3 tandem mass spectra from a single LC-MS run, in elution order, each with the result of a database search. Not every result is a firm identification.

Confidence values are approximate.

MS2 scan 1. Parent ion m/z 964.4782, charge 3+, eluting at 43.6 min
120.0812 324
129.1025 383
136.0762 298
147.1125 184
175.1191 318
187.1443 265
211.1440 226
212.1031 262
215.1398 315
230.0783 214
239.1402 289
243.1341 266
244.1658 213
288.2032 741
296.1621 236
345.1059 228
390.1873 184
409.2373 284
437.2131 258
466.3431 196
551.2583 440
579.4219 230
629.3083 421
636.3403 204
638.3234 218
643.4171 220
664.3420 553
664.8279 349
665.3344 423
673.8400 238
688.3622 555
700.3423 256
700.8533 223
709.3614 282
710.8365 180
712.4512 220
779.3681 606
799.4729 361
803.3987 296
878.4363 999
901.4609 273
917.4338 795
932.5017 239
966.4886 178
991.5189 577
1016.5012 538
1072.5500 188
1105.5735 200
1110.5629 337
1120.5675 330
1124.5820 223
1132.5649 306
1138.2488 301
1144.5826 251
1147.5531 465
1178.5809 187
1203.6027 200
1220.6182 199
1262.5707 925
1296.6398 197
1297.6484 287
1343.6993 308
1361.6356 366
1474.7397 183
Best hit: [Acetyl]-TLGLYGKDQQEAALVDMVNDGVEDLR
Probability correct: 75%
Other contenders: TLGLYGK[Acetyl]DQQEAALVDMVNDGVEDLR - 10%
What each peak is, taking the likeliest candidate: [(1262.5707, "y11"), (917.4338, "y8"), (288.2032, "y2"), (688.3622, "y6"), (1016.5012, "y9"), (1147.5531, "y10"), (665.3344, "b12-H2O 2+ isotope"), (629.3083, "b11-H2O 2+"), (1361.6356, "y12"), (664.8279, "b12-H2O 2+"), (175.1191, "y1"), (136.0762, "immonium Y"), (803.3987, "y7"), (239.1402, "b2-H2O"), (409.2373, "b4-H2O"), (709.3614, "b13 2+"), (700.3423, "b13-H2O 2+"), (673.8400, "b12 2+"), (296.1621, "b3-H2O"), (638.3234, "b11 2+"), (1474.7397, "y13")]

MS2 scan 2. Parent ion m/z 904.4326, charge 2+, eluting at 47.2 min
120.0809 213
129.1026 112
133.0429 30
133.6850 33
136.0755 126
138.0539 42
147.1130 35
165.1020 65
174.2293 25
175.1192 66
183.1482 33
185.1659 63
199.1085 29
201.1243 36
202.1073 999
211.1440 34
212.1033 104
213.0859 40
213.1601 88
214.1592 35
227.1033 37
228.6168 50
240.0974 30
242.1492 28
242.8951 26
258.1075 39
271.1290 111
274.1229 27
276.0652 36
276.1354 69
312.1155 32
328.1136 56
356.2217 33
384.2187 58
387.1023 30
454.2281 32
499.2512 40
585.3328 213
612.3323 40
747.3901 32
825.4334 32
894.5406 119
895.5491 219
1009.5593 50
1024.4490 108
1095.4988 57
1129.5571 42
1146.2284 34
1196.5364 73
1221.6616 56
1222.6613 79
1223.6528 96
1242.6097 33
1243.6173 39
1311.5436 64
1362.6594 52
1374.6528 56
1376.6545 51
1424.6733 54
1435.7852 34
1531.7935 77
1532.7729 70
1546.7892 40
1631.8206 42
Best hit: [Acetyl]-LDILDTAGQEEFGAMR
Probability correct: 85%
Calculated monoisotopic mass: 1806.8458 Da; Intensity explained: 19%; Bonds covered: 8 of 15
What each peak is: [(120.0809, "immonium F"), (271.1290, "b2"), (1024.4490, "y9"), (1196.5364, "y11"), (175.1192, "y1"), (1311.5436, "y12"), (384.2187, "b3"), (1095.4988, "y10"), (1374.6528, "b12"), (1424.6733, "y13"), (612.3323, "b5"), (356.2217, "a3")]

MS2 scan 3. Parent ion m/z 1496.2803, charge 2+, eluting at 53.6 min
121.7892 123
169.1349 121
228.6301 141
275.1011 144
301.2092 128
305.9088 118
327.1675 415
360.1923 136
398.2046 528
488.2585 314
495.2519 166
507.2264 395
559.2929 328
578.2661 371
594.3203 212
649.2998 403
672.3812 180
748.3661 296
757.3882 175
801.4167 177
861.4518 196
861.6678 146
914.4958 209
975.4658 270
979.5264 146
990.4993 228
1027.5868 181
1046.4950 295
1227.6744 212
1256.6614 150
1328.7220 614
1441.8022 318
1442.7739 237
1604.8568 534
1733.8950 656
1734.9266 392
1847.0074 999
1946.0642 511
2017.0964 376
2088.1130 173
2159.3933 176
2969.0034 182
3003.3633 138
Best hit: [Acetyl]-VGAGAPVYM[Oxidation]AAVLEYLTAEILELAGNAAR
Probability correct: 90%
Calculated monoisotopic mass: 2990.5423 Da; Intensity explained: 75%; Bonds covered: 20 of 28
What each peak is: [(1847.0074, "y17"), (1733.8950, "y16"), (1328.7220, "y13"), (1604.8568, "y15"), (398.2046, "b5"), (1946.0642, "y18"), (327.1675, "b4"), (649.2998, "internal PVYM[Oxidation]AA"), (507.2264, "internal PVYM[Oxidation]"), (2017.0964, "y19"), (578.2661, "internal PVYM[Oxidation]A"), (559.2929, "y6"), (1441.8022, "y14"), (488.2585, "y5"), (1046.4950, "b11"), (975.4658, "b10"), (1227.6744, "y12"), (594.3203, "b7"), (914.4958, "y9"), (1027.5868, "y10"), (672.3812, "y7"), (801.4167, "y8"), (757.3882, "b8"), (2088.1130, "y20"), (495.2519, "b6"), (360.1923, "internal PVY")]

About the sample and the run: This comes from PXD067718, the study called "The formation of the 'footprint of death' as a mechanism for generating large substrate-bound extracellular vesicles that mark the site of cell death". The sample under study is from Homo sapiens. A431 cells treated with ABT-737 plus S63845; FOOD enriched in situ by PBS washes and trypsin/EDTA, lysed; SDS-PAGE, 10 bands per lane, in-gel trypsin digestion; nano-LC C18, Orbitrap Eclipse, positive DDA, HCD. Experimental condition: strain: A431; treatment: BH3-mimetic cocktail (ABT-737 plus S63845); dose: 2.5 µM ABT-737, 0.5 µM S63845. The protease here was trypsin. The mass spectrometer used was Orbitrap Eclipse, with HCD as the fragmentation method.